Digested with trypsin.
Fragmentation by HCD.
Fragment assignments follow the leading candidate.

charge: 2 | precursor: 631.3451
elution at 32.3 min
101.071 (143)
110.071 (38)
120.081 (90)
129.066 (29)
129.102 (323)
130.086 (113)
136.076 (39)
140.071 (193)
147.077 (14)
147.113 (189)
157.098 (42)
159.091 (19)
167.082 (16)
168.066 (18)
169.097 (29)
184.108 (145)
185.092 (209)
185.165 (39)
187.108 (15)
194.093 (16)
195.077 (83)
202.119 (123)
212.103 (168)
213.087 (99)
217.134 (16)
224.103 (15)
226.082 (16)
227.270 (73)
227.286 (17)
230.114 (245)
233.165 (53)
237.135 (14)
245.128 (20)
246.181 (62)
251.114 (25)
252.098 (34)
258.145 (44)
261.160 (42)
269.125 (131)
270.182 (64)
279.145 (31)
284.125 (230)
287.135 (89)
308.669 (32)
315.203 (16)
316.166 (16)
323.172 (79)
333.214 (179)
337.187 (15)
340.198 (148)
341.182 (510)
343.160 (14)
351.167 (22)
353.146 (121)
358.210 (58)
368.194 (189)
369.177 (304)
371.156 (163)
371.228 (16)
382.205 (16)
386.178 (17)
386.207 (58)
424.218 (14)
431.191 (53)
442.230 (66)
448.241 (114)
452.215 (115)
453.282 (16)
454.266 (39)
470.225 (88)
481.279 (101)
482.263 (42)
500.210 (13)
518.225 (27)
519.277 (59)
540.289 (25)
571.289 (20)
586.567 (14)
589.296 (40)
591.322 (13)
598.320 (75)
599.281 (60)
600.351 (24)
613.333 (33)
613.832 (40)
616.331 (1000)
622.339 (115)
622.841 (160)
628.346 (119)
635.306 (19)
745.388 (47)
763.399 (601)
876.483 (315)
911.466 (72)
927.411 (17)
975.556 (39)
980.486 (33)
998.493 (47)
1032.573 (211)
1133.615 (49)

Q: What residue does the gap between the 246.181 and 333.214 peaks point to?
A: A gap of 87.033 fits serine (S), residue mass 87.032.

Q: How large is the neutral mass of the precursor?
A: A neutral mass of 1260.676 Da follows from (m/z − 1.00728) × 2.

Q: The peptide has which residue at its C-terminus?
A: Lysine, written K.

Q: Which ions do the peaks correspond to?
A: 147.113 = y_1; 246.181 = y_2; 333.214 = y_3; 448.241 = y_4; 519.277 = y_5; 616.331 = y_6; 308.669 = y_6++; 763.399 = y_7; 382.205 = y_7++; 876.483 = y_8; 975.556 = y_9; 1032.573 = y_10; 1133.615 = y_11; 230.114 = b_2; 287.135 = b_3; 386.207 = b_4; 129.102 = y_1-H2O; 130.086 = y_1-NH3; 315.203 = y_3-H2O; 598.320 = y_6-H2O; 745.388 = y_7-H2O; 212.103 = b_2-H2O; 213.087 = b_2-NH3; 269.125 = b_3-H2O; 368.194 = b_4-H2O; 369.177 = b_4-NH3; 481.279 = b_5-H2O; 482.263 = b_5-NH3; 628.346 = b_6-H2O; 911.466 = b_9-H2O; 998.493 = b_10-H2O; 101.071 = a_1; 202.119 = a_2; 358.210 = a_4; 622.339 = precursor-H2O++; 157.098 = int GV; 169.097 = int PA; 187.108 = int SV; 217.134 = int FP-CO; 233.165 = int IF-CO; 245.128 = int FP; 258.145 = int TGV; 261.160 = int IF; 270.182 = int GVI; 284.125 = int PAD; 316.166 = int FPA; 371.156 = int PADS; 371.228 = int TGVI; 431.191 = int FPAD; 470.225 = int PADSV; 120.081 = F immonium; 622.841 = precursor-H2O++ M+1

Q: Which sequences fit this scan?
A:
1) QTGVIFPADSVK: 0.99

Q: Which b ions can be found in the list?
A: b2, b3 and b4.

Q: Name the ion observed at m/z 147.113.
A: The peak at m/z 147.113 is the ion y_1, which here means the last residue (K), charge 1+.